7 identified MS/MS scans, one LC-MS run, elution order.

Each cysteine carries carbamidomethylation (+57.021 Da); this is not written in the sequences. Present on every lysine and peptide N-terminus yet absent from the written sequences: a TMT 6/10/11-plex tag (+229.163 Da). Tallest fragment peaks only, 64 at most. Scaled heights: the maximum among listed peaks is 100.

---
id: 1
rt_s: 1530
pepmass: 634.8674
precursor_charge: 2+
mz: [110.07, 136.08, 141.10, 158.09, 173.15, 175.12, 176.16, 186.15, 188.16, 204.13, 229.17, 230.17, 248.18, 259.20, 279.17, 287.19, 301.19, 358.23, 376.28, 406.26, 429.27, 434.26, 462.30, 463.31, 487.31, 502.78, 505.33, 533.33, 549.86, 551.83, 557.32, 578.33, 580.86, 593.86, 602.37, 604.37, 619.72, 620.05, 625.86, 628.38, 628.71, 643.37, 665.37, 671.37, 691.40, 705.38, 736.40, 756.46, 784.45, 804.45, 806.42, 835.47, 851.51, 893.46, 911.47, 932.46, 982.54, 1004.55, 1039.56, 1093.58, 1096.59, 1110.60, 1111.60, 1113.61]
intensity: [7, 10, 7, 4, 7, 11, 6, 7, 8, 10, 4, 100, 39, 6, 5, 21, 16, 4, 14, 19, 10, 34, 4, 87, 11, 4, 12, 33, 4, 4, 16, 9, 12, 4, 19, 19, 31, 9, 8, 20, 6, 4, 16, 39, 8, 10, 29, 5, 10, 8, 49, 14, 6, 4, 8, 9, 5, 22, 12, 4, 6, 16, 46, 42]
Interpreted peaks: 376.28 y(1)+, 463.31 y(2)+, 578.33 y(3)+, 665.37 y(4)+, 736.40 y(5)+, 835.47 y(6)+, 982.54 y(7)+, 287.19 b(1)+, 434.26 b(2)+, 533.33 b(3)+, 604.37 b(4)+, 691.40 b(5)+, 806.42 b(6)+, 893.46 b(7)+, 259.20 a(1)+, 406.26 a(2)+, 505.33 a(3)+, 625.86 prec-H2O++, 230.17 intact tag
Interpretation: GFVASDSK
Confidence: confident, 99%
Modified residues: only the fixed ones; Source protein: Elongation factor 1-alpha (A0A2D1N515); Order taken from the database: none

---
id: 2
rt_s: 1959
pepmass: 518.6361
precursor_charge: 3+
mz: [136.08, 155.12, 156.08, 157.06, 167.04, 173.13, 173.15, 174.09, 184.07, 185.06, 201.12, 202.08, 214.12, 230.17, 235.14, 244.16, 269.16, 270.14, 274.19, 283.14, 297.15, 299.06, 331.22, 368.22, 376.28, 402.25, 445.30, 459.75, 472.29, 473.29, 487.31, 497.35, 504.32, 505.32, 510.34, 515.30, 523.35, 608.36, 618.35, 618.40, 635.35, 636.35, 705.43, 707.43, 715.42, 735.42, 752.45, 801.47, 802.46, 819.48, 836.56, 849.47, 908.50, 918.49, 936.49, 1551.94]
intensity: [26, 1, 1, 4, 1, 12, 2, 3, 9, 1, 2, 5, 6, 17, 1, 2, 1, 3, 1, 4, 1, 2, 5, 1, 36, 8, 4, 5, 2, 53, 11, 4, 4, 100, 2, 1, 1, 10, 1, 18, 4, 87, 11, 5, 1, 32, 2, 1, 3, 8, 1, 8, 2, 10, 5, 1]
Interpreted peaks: 376.28 y(1)+, 505.32 y(2)+, 618.40 y(3)+, 705.43 y(4)+, 819.48 y(5)+, 331.22 b(1)+, 402.25 b(2)+, 473.29 b(3)+, 636.35 b(4)+, 735.42 b(5)+, 849.47 b(6)+, 936.49 b(7)+, 487.31 y(2)-H2O+, 244.16 y(2)-H2O++, 801.47 y(5)-H2O+, 802.46 y(5)-NH3+, 918.49 b(7)-H2O+, 445.30 a(3)+, 608.36 a(4)+, 707.43 a(5)+, 908.50 a(7)+, 173.13 internal SI-CO, 174.09 internal NS-CO, 184.07 internal NS-H2O, 201.12 internal SI, 202.08 internal NS, 214.12 internal VN, 136.08 Imm-Y, 230.17 intact tag
Interpretation: TAAYVNSIEK
Confidence: confident, 99%
Modified residues: only the fixed ones; Source protein: glutamate dehydrogenase [NAD(P)(+)] (G3M5H4); Order taken from the database: none

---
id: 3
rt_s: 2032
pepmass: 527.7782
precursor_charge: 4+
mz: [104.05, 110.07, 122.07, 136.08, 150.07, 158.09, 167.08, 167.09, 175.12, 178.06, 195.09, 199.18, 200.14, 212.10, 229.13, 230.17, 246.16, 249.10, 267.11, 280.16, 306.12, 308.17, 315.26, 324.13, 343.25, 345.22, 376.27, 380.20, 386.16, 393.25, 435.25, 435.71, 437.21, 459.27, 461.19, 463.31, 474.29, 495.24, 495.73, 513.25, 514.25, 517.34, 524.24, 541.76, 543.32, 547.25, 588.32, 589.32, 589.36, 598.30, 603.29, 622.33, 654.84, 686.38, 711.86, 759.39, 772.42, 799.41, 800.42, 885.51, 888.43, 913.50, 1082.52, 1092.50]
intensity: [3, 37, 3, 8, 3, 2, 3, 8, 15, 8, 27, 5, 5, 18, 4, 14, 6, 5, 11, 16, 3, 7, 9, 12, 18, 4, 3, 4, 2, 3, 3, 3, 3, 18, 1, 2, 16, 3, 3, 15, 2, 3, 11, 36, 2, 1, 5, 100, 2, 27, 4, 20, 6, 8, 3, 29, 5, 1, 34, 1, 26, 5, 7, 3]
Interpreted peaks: 175.12 y(1)+, 246.16 y(2)+, 345.22 y(3)+, 459.27 y(4)+, 622.33 y(5)+, 759.39 y(6)+, 380.20 y(6)++, 888.43 y(7)+, 513.25 y(8)++, 1082.52 y(9)+, 541.76 y(9)++, 598.30 y(10)++, 654.84 y(11)++, 711.86 y(12)++, 343.25 b(1)+, 474.29 b(2)+, 589.32 b(3)+, 686.38 b(4)+, 800.42 b(5)+, 913.50 b(6)+, 158.09 y(1)-NH3+, 229.13 y(2)-NH3+, 435.71 y(7)-H2O++, 315.26 a(1)+, 772.42 a(5)+, 885.51 a(6)+, 167.09 internal GH-CO, 195.09 internal GH, 212.10 internal PN, 249.10 internal HE-H2O, 267.11 internal HE, 306.12 internal GHE-H2O, 308.17 internal IGH, 324.13 internal GHE, 437.21 internal IGHE, 461.19 internal GHEH, 104.05 Imm-M, 110.07 Imm-H, 136.08 Imm-Y, 230.17 intact tag
Interpretation: IMDPNIIGHEHYNVAR
Confidence: confident, 99%
Modified residues: only the fixed ones; Source protein: ATP synthase subunit beta (ATPase, A0AAF0Z413); Order taken from the database: none

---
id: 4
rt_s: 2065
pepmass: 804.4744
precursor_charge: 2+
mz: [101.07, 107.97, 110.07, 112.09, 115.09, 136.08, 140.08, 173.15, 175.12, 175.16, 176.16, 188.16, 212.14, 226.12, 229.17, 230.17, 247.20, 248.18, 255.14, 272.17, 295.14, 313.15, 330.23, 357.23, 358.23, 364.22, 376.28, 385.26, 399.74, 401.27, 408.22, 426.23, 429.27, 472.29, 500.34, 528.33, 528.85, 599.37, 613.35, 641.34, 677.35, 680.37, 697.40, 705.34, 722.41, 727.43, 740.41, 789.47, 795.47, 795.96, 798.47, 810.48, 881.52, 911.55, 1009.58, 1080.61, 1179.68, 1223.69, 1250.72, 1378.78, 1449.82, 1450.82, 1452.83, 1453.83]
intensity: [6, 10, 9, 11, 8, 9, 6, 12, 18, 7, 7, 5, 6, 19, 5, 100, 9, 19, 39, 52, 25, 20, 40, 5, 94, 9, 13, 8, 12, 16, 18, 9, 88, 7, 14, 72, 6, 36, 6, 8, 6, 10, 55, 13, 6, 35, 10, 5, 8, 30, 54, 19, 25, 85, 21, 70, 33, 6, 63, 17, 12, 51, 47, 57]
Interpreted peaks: 175.12 y(1)+, 272.17 y(2)+, 385.26 y(3)+, 472.29 y(4)+, 697.40 y(6)+, 810.48 y(7)+, 881.52 y(8)+, 1009.58 y(9)+, 1080.61 y(10)+, 1179.68 y(11)+, 1250.72 y(12)+, 358.23 b(1)+, 429.27 b(2)+, 528.33 b(3)+, 599.37 b(4)+, 727.43 b(5)+, 798.47 b(6)+, 911.55 b(7)+, 1223.69 b(10)+, 255.14 y(2)-NH3+, 680.37 y(6)-NH3+, 330.23 a(1)+, 401.27 a(2)+, 500.34 a(3)+, 795.47 prec-H2O++, 795.96 prec-NH3++, 226.12 internal PQ, 295.14 internal PQS-H2O, 313.15 internal PQS, 426.23 internal LPQS, 101.07 Imm-Q, 112.09 Imm-R-NH3, 230.17 intact tag
Interpretation: QAVAQALPQSIPR
Confidence: confident, 99%
Modified residues: only the fixed ones; Source protein: Eukaryotic initiation factor 4E binding protein 1 (A0AAU7P1H6); Order taken from the database: P8-Q9

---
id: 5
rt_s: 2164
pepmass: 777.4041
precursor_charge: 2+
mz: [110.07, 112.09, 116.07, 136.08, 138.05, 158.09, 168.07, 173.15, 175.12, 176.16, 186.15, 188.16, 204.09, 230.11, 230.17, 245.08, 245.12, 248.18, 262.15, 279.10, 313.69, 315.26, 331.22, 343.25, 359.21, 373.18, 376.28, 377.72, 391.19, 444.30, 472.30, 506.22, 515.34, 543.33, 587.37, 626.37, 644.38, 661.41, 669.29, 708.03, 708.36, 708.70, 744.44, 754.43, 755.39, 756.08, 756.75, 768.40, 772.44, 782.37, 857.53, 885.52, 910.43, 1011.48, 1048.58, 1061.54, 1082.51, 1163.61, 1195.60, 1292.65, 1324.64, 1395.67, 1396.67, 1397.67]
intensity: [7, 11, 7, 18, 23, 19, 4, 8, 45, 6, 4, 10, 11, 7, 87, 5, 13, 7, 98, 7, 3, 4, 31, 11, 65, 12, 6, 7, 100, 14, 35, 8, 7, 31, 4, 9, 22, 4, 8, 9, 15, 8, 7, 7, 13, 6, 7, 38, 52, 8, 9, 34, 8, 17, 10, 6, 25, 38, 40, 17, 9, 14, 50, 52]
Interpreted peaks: 175.12 y(1)+, 262.15 y(2)+, 391.19 y(3)+, 506.22 y(4)+, 669.29 y(5)+, 782.37 y(6)+, 910.43 y(7)+, 1011.48 y(8)+, 1082.51 y(9)+, 1195.60 y(10)+, 359.21 b(1)+, 472.30 b(2)+, 543.33 b(3)+, 644.38 b(4)+, 772.44 b(5)+, 885.52 b(6)+, 1048.58 b(7)+, 1163.61 b(8)+, 1292.65 b(9)+, 158.09 y(1)-NH3+, 245.12 y(2)-NH3+, 373.18 y(3)-H2O+, 626.37 b(4)-H2O+, 754.43 b(5)-H2O+, 331.22 a(1)+, 444.30 a(2)+, 515.34 a(3)+, 744.44 a(5)+, 857.53 a(6)+, 768.40 prec-H2O++, 230.11 internal TQ, 245.08 internal DE, 279.10 internal YD, 112.09 Imm-R-NH3, 136.08 Imm-Y, 230.17 intact tag
Interpretation: ELATQIYDESR
Confidence: confident, 99%
Modified residues: only the fixed ones; Source protein: RNA helicase (A0A2H4DJZ2); Order taken from the database: none

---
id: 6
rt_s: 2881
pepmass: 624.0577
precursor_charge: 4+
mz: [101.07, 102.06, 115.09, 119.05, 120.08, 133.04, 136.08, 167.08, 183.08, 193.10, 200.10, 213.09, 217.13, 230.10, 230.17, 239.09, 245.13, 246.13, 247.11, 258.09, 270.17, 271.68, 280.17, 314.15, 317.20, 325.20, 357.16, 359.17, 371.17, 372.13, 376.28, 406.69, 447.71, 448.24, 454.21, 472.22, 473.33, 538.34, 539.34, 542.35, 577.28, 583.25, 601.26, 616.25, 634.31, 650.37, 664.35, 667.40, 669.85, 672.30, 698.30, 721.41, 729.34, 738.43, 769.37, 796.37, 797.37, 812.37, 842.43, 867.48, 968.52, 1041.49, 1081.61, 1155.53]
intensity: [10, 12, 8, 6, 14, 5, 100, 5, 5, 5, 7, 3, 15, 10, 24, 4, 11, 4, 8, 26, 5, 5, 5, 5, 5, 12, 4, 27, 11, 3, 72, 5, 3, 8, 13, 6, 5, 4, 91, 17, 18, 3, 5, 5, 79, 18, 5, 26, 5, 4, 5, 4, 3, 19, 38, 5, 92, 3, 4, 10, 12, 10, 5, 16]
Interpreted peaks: 376.28 y(1)+, 539.34 y(2)+, 270.17 y(2)++, 667.40 y(3)+, 738.43 y(4)+, 867.48 y(5)+, 968.52 y(6)+, 1081.61 y(7)+, 669.85 y(9)++, 317.20 b(1)+, 448.24 b(2)+, 577.28 b(3)+, 634.31 b(4)+, 797.37 b(5)+, 1041.49 b(7)+, 1155.53 b(8)+, 650.37 y(3)-NH3+, 721.41 y(4)-NH3+, 769.37 a(5)+, 200.10 internal AQ, 217.13 internal PF-CO, 230.10 internal PC-CO, 245.13 internal PF, 258.09 internal PC, 359.17 internal PFN, 371.17 internal PCL, 372.13 internal NPC, 472.22 internal PCLT, 601.26 internal PCLTE, 616.25 internal PFNPC, 672.30 internal PCLTEA, 729.34 internal PFNPCL, 101.07 Imm-Q, 102.06 Imm-E, 120.08 Imm-F, 133.04 Imm-C(cam), 136.08 Imm-Y, 230.17 intact tag
Interpretation: SMEGYPFNPCLTEAQYK
Confidence: confident, 99%
Modified residues: only the fixed ones; Source protein: Arginine kinase (Q9NH48); Order taken from the database: P6-F7, P9-C10

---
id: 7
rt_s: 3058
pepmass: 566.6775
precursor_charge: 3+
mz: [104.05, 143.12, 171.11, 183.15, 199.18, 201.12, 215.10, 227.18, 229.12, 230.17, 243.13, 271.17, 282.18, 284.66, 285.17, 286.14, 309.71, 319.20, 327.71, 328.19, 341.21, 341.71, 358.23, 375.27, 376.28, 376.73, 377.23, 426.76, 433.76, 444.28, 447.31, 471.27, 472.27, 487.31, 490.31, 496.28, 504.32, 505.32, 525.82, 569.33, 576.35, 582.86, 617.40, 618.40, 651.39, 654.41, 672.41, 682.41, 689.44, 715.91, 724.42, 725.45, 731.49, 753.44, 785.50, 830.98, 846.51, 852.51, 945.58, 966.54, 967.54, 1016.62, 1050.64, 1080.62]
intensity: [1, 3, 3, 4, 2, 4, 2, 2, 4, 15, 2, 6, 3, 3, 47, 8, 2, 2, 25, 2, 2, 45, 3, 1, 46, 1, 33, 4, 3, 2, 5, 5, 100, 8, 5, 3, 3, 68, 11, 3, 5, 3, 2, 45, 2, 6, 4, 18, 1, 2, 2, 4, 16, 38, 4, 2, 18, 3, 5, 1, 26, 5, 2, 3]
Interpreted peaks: 376.28 y(1)+, 505.32 y(2)+, 618.40 y(3)+, 309.71 y(3)++, 731.49 y(4)+, 846.51 y(5)+, 945.58 y(6)+, 1016.62 y(7)+, 358.23 b(2)+, 472.27 b(3)+, 569.33 b(4)+, 682.41 b(5)+, 753.44 b(6)+, 852.51 b(7)+, 967.54 b(8)+, 1080.62 b(9)+, 487.31 y(2)-H2O+, 444.28 a(3)+, 654.41 a(5)+, 725.45 a(6)+, 143.12 internal AV-CO, 171.11 internal AV, 199.18 internal LL-CO, 201.12 internal DL-CO, 215.10 internal VD, 227.18 internal LL, 229.12 internal DL, 243.13 internal LE, 282.18 internal PLA, 286.14 internal AVD, 328.19 internal VDL, 496.28 internal PLAVD, 230.17 intact tag
Interpretation: GANPLAVDLLEK
Confidence: confident, 99%
Modified residues: only the fixed ones; Source protein: mitogen-activated protein kinase (MAPK14, A0A0A7D769); Order taken from the database: G1-A2

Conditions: Derived from Eriocheir sinensis. Proteome profiling of the androgenic gland of the Chinese mitten crab, part of a genome project that combined multiple omics to study sexual development. Androgenic gland samples from three crabs were analysed with no experimental groups. Androgenic glands ground in liquid nitrogen, sonicated in lysis buffer, proteins digested; peptides likely fractionated and analysed by LC-MS/MS on a Q Exactive HF. Experimental condition: material: androgenic gland. The protease here was trypsin. Instrument: Q Exactive HF, HCD.